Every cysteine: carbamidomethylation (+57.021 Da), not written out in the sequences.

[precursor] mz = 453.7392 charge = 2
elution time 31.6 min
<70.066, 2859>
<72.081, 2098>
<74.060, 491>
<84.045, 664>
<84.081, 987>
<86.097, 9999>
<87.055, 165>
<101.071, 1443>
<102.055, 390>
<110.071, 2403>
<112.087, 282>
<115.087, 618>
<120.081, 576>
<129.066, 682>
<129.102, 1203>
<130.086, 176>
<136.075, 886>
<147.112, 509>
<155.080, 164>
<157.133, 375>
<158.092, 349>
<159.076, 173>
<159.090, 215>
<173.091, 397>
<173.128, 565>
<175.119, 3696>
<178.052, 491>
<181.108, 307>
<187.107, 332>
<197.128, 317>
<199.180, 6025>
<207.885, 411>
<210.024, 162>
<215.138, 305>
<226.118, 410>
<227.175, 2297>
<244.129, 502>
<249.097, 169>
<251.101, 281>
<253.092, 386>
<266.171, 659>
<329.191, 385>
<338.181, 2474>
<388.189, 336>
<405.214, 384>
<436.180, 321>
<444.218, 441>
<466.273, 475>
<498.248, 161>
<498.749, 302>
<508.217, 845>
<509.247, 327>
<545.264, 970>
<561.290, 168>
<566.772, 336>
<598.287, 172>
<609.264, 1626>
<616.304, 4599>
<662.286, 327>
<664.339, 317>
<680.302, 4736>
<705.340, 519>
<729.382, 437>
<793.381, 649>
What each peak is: 175.119 -> y1 | 508.217 -> y4 | 609.264 -> y5 | 680.302 -> y6 | 793.381 -> y7 | 227.175 -> b2 | 158.092 -> y1-NH3 | 444.218 -> y4-CH4SO | 545.264 -> y5-CH4SO | 616.304 -> y6-CH4SO | 662.286 -> y6-H2O | 729.382 -> y7-CH4SO | 388.189 -> y7-H2O^2 | 199.180 -> a2 | 155.080 -> int. AT-H2O | 159.076 -> int. TG | 173.091 -> int. AT | 74.060 -> imm(T) | 84.045 -> imm(E-H2O) | 86.097 -> imm(L/I) | 102.055 -> imm(E) | 112.087 -> imm(R-NH3)
Best match: LLATGM[+15.9949]ER (99%)
Elemental formula: C37H67N11O13S | Monoisotopic mass: 905.4641 Da | Precursor mass error: -0.2 ppm | Backbone bonds with an ion: 5 of 7 | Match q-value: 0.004 | Residues the ladder does not order: G5-E7

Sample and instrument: The material is from Amycolatopsis mediterranei S699. The digesting enzyme was trypsin. The spectra were recorded on Q Exactive.